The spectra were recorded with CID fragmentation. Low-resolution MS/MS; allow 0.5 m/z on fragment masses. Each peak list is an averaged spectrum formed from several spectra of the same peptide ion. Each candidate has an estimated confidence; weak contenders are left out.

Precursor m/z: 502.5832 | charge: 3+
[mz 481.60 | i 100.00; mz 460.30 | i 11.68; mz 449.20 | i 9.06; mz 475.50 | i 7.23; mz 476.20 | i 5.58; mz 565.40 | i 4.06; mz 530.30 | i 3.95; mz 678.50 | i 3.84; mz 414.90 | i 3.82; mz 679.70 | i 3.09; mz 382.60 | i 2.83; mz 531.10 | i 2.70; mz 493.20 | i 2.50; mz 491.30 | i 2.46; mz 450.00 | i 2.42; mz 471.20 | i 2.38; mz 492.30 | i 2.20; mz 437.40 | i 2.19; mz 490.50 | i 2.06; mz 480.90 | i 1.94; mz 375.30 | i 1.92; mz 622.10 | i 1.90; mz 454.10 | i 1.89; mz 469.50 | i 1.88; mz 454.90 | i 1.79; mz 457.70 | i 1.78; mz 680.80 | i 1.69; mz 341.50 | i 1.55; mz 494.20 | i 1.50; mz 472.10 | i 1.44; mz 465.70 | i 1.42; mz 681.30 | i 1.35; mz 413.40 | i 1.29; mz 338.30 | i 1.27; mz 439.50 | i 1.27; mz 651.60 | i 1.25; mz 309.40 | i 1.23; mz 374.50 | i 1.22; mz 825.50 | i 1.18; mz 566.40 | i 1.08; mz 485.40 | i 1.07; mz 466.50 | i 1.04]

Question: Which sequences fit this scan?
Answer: M(+15.99)GNKPHM(+15.99)IQVYR [0.99]

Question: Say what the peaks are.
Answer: b7 2+ 414.90; y3 437.40; y7 2+ 481.60; y8 2+ 530.30; y4 565.40; y4 M+1 566.40; y5 678.50

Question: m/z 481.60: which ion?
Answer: The peak at m/z 481.60 is assigned to y7 2+, which represents the last 7 residues (HMIQVYR), charge 2+.